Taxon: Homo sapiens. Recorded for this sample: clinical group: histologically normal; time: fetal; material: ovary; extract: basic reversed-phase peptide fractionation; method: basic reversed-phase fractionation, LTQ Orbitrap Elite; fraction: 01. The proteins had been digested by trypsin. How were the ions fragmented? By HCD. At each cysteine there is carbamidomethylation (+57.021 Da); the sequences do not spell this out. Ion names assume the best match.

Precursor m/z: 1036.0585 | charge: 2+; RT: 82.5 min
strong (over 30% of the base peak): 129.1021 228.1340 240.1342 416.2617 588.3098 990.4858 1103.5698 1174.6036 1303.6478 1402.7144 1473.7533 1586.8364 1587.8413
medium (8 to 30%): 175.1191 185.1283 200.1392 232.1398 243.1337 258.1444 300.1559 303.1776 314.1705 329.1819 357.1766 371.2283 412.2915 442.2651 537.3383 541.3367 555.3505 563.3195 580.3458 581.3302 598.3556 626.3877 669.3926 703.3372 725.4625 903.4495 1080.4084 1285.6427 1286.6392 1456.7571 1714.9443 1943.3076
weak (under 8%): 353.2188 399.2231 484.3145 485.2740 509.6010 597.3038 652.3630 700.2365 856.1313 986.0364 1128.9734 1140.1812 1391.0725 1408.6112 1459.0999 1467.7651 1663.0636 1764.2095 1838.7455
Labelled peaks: 175.1191: y1; 232.1398: y2; 303.1776: y3; 416.2617: y4; 588.3098: y6; 703.3372: y7; 903.4495: y9; 990.4858: y10; 1103.5698: y11; 1174.6036: y12; 1303.6478: y13; 1402.7144: y14; 1473.7533: y15; 1586.8364: y16; 1714.9443: y17; 228.1340: b2; 357.1766: b3; 485.2740: b4; 598.3556: b5; 669.3926: b6; 1285.6427: y13-H2O; 580.3458: b5-H2O; 581.3302: b5-NH3; 652.3630: b6-NH3; 200.1392: a2; 329.1819: a3; 185.1283: int. LA; 240.1342: int. EK-H2O; 243.1337: int. IE; 258.1444: int. EK; 300.1559: int. AVE; 314.1705: int. EAL; 353.2188: int. IEK-H2O; 371.2283: int. IEK; 412.2915: int. KLAV; 442.2651: int. EKLA; 484.3145: int. IEKL; 1286.6392: y13-H2O 13C; 1587.8413: y16 13C
ID: [Carbamyl]-AIEKLAVEALSSLDGDLAGR, very strong
PTMs: carbamylation on the N-terminus
Formula: C88H151N25O32
Monoisotopic mass: 2070.0957 Da
Matched intensity: 82%
Neutral mass: 2070.102 Da